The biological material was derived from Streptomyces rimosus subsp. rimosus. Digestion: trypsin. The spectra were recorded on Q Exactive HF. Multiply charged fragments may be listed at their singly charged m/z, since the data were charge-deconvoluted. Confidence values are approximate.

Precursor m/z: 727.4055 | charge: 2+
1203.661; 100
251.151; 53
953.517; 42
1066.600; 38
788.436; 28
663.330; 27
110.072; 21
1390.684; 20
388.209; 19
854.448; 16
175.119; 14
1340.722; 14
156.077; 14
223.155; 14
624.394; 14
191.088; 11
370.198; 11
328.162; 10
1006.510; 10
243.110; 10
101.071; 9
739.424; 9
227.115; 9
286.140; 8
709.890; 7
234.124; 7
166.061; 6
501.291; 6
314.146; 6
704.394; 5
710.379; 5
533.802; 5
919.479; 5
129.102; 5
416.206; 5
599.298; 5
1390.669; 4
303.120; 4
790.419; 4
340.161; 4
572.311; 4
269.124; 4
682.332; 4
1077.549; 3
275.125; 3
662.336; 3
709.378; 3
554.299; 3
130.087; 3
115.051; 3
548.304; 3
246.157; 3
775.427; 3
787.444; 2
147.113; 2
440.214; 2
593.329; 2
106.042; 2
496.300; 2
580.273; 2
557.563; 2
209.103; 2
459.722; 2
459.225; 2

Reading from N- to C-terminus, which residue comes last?
R (arginine).

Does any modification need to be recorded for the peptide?
The answer is no.

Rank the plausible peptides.
LHHLVDDKLHAR [99%]

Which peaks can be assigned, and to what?
- H immonium, 110.07
- y(1), 175.12
- int HA, 209.10
- a(2), 223.16
- y(2), 246.16
- b(2), 251.15
- int HH, 275.13
- b(3)-H2O, 370.20
- b(3), 388.21
- y(4), 496.30
- b(4), 501.29
- y(9)++, 533.80
- y(10)-H2O++, 593.33
- y(5), 624.39
- y(6), 739.42
- y(7), 854.45
- y(8), 953.52
- y(9), 1066.60
- y(10), 1203.66
- y(11), 1340.72

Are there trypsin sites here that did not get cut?
The number of missed sites is 1: after K8.

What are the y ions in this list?
y1, y2, y4, y5, y6, y7, y8, y9, y10 and y11.

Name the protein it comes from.
DNA-directed RNA polymerase subunit beta (rpoB, A0ABY3Z409), residues 1017 to 1028.